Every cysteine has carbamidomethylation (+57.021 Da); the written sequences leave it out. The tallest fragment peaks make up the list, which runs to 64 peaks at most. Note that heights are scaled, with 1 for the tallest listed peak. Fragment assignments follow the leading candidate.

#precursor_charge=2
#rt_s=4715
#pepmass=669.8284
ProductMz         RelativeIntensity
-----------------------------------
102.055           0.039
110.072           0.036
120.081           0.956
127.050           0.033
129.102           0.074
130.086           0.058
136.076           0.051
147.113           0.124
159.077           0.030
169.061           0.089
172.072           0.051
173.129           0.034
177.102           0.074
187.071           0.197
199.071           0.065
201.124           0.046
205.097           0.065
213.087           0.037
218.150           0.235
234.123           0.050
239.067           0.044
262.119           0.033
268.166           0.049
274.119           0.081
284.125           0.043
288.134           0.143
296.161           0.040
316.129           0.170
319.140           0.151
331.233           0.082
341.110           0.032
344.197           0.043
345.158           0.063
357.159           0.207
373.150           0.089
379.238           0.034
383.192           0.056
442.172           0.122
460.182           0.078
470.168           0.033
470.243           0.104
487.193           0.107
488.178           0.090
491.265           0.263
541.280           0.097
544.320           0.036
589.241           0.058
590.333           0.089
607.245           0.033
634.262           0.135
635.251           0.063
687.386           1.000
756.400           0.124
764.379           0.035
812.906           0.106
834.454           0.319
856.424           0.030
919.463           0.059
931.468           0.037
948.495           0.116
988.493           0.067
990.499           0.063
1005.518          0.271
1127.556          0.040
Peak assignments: 147.113 [y1 +K], 218.150 [y2 +A], 331.233 [y3 +I], 491.265 [y4 +C], 590.333 [y5 +V], 687.386 [y6 +P], 344.197 [y6 2+], 834.454 [y7 +F], 948.495 [y8 +N], 1005.518 [y9 +G], 187.071 [b2 +EG], 129.102 [y1-H2O], 130.086 [y1-NH3], 201.124 [y2-NH3], 931.468 [y8-NH3], 988.493 [y9-NH3], 169.061 [b2-H2O], 316.129 [b3-H2O], 373.150 [b4-H2O], 487.193 [b5-H2O], 488.178 [b5-NH3], 634.262 [b6-H2O], 635.251 [b6-NH3], 102.055 [a1], 159.077 [a2], 172.072 [internal GN], 177.102 [internal GF-CO], 205.097 [internal GF], 234.123 [internal NF-CO], 262.119 [internal NF], 274.119 [internal CI], 319.140 [internal FGN], 345.158 [internal CIA], 357.159 [internal PVC], 470.243 [internal PVCI], 541.280 [internal PVCIA], 120.081 [immonium F]
First choice: EGFGNFPVCIAK (confidence 0.99)
Theoretical neutral mass: 1337.6438 Da
Mass error: -1.2 ppm
Bond coverage: 10 of 11
Protein match: Formate--tetrahydrofolate ligase (fhs, A0ABX6EL56)
Position in protein: 498-509
Measured neutral mass: 1337.642 Da
Residues the ladder does not order: E1-G2

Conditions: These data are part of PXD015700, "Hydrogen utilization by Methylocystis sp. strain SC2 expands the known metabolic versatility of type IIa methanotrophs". Sample species: Methylocystis hydrogenophila. Experimental condition: strain: SC2; material: cells. The peptides come from proteins digested with trypsin. Which instrument? Q Exactive.